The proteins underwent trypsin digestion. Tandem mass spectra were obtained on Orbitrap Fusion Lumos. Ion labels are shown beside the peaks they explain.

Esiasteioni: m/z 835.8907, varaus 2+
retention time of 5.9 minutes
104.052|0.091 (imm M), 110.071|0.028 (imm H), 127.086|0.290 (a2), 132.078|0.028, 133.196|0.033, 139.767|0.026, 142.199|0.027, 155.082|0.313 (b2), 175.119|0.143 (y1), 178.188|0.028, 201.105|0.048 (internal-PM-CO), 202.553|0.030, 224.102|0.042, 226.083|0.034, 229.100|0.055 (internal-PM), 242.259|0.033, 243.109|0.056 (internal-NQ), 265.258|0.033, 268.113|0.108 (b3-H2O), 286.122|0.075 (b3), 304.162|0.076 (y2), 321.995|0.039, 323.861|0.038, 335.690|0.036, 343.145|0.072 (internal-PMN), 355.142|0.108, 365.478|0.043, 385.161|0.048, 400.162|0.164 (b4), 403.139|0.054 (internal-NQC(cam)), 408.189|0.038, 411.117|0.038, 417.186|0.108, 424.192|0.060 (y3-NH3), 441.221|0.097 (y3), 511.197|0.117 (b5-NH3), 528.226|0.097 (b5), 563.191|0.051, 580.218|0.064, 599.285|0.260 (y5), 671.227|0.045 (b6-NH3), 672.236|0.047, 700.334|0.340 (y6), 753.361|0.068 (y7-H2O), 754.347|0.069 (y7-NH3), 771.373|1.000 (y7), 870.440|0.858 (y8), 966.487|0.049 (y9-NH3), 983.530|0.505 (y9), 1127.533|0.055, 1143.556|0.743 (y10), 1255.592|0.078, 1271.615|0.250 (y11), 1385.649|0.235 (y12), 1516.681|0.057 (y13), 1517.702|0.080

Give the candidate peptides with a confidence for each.
GPMNQC(cam)LVATGTHER, probability 99%

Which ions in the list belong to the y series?
y1, y2, y3, y5, y6, y7, y8, y9, y10, y11, y12 and y13.

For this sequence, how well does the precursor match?
The computed m/z is 835.8905; the error is therefore +0.2 ppm.

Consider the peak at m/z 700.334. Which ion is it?
The peak at m/z 700.334 is the ion y6, which here means the last 6 residues (TGTHER), charge 1+.

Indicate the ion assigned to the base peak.
At m/z 771.373: y7, corresponding to the last 7 residues (ATGTHER), charge 1+.